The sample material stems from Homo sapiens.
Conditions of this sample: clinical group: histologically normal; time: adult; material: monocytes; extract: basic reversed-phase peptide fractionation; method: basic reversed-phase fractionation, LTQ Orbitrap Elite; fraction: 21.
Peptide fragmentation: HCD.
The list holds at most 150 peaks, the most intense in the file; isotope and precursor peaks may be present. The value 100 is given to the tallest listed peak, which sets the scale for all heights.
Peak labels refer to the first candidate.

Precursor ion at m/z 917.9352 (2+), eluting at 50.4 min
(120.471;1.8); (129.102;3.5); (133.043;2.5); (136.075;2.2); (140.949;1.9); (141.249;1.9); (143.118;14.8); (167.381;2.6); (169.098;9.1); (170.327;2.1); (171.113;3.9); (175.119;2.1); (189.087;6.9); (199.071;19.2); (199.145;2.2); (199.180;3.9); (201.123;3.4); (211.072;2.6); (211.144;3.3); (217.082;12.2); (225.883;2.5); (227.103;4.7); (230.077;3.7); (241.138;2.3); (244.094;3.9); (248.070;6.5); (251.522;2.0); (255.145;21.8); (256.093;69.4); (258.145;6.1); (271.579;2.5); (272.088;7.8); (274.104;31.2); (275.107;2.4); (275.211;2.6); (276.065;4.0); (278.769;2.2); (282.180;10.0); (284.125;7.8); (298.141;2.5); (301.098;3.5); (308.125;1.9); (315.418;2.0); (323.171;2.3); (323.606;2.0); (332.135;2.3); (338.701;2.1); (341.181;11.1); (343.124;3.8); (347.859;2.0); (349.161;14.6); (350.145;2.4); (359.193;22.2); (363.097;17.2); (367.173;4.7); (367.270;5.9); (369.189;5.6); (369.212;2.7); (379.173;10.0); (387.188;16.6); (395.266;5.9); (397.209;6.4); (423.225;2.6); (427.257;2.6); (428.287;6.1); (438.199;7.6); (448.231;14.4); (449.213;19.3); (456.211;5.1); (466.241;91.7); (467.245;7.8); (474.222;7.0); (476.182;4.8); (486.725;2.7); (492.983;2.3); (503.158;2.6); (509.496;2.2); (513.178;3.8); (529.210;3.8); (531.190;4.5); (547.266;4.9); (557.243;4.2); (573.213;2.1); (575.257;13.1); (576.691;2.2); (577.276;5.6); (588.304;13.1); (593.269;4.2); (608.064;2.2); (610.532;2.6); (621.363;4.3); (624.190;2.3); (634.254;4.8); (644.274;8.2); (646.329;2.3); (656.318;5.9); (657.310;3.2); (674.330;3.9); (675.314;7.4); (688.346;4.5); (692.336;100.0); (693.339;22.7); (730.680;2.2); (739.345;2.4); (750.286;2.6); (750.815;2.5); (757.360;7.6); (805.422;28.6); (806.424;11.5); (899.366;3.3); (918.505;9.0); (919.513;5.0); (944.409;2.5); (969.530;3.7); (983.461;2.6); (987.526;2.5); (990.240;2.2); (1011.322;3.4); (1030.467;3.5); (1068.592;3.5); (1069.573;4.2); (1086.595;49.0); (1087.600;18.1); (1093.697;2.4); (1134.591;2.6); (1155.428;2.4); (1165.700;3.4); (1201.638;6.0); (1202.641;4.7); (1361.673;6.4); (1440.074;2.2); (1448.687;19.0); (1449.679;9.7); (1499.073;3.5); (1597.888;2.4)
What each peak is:
C(cam) immonium: 133.043
internal-GI-28: 143.118
internal-PA: 169.098
internal-GI: 171.113
a2: 189.087
b2-18: 199.071
internal-IS: 201.123
internal-LP: 211.144
b2: 217.082
internal-PE: 227.103
internal-SC(+57.02): 248.070
y2: 255.145
b3-18: 256.093
internal-GIS: 258.145
b3: 274.104
b3 13C: 275.107
internal-C(+57.02)D: 276.065
internal-PAL: 282.180
internal-DPA: 284.125
internal-PNH: 349.161
a4: 359.193
internal-SC(+57.02)D: 363.097
y3: 369.189
b4: 387.188
internal-PALL: 395.266
internal-DPAL: 397.209
internal-PEPN: 438.199
y4-18: 448.231
y4-17: 449.213
b5-18: 456.211
y4: 466.241
y4 13C: 467.245
b5: 474.222
internal-ISC(+57.02)D: 476.182
internal-PEPNH: 575.257
y5-18: 577.276
internal-PALLPE: 621.363
b6: 634.254
y6-18: 674.330
y6-17: 675.314
y6: 692.336
y6 13C: 693.339
y7: 805.422
y7 13C: 806.424
b9-18: 899.366
y10-18: 1068.592
y10-17: 1069.573
y10: 1086.595
y10 13C: 1087.600
y13: 1448.687
y13 13C: 1449.679
Putative peptide: DTGISC(+57.02)DPALLPEPNHV
Confidence: firm
Monoisotopic mass: 1833.8567 Da | Precursor error: -0.5 ppm | Intensity explained: 73% | Species: Homo sapiens | Precursor neutral mass: 1833.856 Da | Order taken from the database: D1-T2, P8-L10, P12-E13, H16-V17